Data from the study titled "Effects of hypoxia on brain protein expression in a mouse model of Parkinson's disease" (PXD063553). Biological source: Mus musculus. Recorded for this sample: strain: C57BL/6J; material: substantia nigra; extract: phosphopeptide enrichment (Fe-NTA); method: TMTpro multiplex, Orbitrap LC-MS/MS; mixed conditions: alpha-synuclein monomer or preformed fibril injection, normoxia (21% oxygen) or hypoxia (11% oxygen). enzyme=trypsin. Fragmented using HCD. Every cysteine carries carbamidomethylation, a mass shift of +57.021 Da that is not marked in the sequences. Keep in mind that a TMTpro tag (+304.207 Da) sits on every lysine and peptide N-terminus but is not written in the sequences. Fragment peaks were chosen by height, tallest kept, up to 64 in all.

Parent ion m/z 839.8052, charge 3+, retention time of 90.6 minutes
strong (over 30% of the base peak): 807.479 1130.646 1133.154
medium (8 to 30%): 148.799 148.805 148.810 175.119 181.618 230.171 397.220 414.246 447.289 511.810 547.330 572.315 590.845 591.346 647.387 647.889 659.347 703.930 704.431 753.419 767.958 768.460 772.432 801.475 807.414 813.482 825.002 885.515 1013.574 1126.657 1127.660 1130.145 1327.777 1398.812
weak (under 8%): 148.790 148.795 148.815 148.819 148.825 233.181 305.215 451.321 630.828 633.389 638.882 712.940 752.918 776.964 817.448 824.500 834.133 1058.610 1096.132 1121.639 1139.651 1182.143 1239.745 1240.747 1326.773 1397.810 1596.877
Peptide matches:
* S[Phospho]KSEASLLQLLSGTPAAR, probability 70%
* SKS[Phospho]EASLLQLLSGTPAAR, probability 25%
Too few site-determining ions to place the modification firmly.
Protein match: Pleckstrin homology domain-containing family G member 5 (Plekhg5, Q66T02)
Location: 936-953
Taxon: Mus musculus
Measured neutral mass: 2516.394 Da
Matched peaks (first sequence):
y1	175.12
whole tag	305.22
y4-NH3	397.22
y4	414.25
b3-H3PO4^2	447.29
b4-H3PO4^2	511.81
b5-H3PO4^2	547.33
y6	572.32
b6-H3PO4^2	590.85
b6-H3PO4^2+i	591.35
b6-H2O^2	630.83
b7-H3PO4^2	647.39
b7-H3PO4^2+i	647.89
y7	659.35
b8-H3PO4^2	703.93
b8-H3PO4^2+i	704.43
b8^2	752.92
b8^2+i	753.42
b9-H3PO4^2	767.96
b9-H3PO4^2+i	768.46
y8	772.43
b10-H3PO4^2	824.50
b10-H3PO4^2+i	825.00
precursor-NH3^3	834.13
y9	885.52
y10	1013.57
y11	1126.66
y11+i	1127.66
y12	1239.75
y12+i	1240.75
y13	1326.77
y14	1397.81
y14+i	1398.81